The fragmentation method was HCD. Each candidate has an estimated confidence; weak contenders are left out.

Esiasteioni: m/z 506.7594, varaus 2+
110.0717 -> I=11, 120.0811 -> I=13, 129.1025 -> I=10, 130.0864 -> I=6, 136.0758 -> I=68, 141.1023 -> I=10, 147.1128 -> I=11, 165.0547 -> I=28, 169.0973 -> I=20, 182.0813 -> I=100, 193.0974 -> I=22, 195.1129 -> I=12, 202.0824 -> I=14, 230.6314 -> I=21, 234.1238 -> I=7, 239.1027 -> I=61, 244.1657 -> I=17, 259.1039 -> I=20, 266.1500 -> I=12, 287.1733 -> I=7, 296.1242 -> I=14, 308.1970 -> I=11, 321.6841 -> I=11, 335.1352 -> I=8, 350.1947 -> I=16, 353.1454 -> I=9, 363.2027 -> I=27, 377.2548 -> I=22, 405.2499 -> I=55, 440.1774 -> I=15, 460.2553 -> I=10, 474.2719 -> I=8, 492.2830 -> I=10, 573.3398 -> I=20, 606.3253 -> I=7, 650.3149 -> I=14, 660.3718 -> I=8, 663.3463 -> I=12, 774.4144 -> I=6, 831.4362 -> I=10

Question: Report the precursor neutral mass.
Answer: 1011.504 Da. Working: subtract the proton mass 1.00728 from the m/z, then multiply by 2.

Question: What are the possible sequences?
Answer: PAPPPISGGGY [very strong]

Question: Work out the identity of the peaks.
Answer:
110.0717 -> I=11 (unassigned), 120.0811 -> I=13 (unassigned), 129.1025 -> I=10 (unassigned), 130.0864 -> I=6 (unassigned), 136.0758 -> I=68 (immonium Y), 141.1023 -> I=10 (a2), 147.1128 -> I=11 (unassigned), 165.0547 -> I=28 (unassigned), 169.0973 -> I=20 (b2), 182.0813 -> I=100 (y1), 193.0974 -> I=22 (unassigned), 195.1129 -> I=12 (int(PP)), 202.0824 -> I=14 (int(SGG)), 230.6314 -> I=21 (unassigned), 234.1238 -> I=7 (unassigned), 239.1027 -> I=61 (y2), 244.1657 -> I=17 (unassigned), 259.1039 -> I=20 (int(SGGG)), 266.1500 -> I=12 (b3), 287.1733 -> I=7 (unassigned), 296.1242 -> I=14 (y3), 308.1970 -> I=11 (int(PPI)), 321.6841 -> I=11 (unassigned), 335.1352 -> I=8 (y4-18), 350.1947 -> I=16 (unassigned), 353.1454 -> I=9 (y4), 363.2027 -> I=27 (b4), 377.2548 -> I=22 (unassigned), 405.2499 -> I=55 (int(PPPI)), 440.1774 -> I=15 (y5), 460.2553 -> I=10 (b5), 474.2719 -> I=8 (unassigned), 492.2830 -> I=10 (int(PPPIS)), 573.3398 -> I=20 (b6), 606.3253 -> I=7 (unassigned), 650.3149 -> I=14 (y7), 660.3718 -> I=8 (b7), 663.3463 -> I=12 (unassigned), 774.4144 -> I=6 (b9), 831.4362 -> I=10 (b10)